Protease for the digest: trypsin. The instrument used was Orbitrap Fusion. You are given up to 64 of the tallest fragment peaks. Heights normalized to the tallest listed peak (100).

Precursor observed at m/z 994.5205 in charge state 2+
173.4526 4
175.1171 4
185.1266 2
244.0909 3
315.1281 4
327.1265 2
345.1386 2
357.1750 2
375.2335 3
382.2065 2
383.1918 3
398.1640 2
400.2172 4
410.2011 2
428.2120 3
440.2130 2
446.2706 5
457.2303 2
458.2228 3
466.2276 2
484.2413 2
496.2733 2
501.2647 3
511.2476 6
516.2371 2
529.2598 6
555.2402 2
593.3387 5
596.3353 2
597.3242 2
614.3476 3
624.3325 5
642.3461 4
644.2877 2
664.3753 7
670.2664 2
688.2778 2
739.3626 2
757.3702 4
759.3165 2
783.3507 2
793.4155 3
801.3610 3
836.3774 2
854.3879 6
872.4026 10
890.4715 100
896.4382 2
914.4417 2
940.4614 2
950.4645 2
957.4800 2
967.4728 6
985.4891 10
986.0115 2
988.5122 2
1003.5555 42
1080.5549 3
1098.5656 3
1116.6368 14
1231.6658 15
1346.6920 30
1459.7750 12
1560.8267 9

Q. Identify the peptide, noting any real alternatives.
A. LAGGETLDDILPEAFATVR [0.99]

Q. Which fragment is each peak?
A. 175.1171 = y1+; 185.1266 = b2+; 244.0909 = int GGE; 315.1281 = int AGGE; 345.1386 = int GGET; 375.2335 = y3+; 400.2172 = a5+; 410.2011 = b5-H2O+; 428.2120 = b5+; 446.2706 = y4+; 457.2303 = int LDDI; 501.2647 = a6+; 511.2476 = b6-H2O+; 529.2598 = b6+; 593.3387 = y5+; 614.3476 = a7+; 624.3325 = b7-H2O+; 642.3461 = b7+; 664.3753 = y6+; 739.3626 = b8-H2O+; 757.3702 = b8+; 793.4155 = y7+; 854.3879 = b9-H2O+; 872.4026 = b9+; 890.4715 = y8+; 957.4800 = a10+; 967.4728 = b10-H2O+; 985.4891 = b10+; 986.0115 = precursor-NH3++; 1003.5555 = y9+; 1080.5549 = b11-H2O+; 1098.5656 = b11+; 1116.6368 = y10+; 1231.6658 = y11+; 1346.6920 = y12+; 1459.7750 = y13+; 1560.8267 = y14+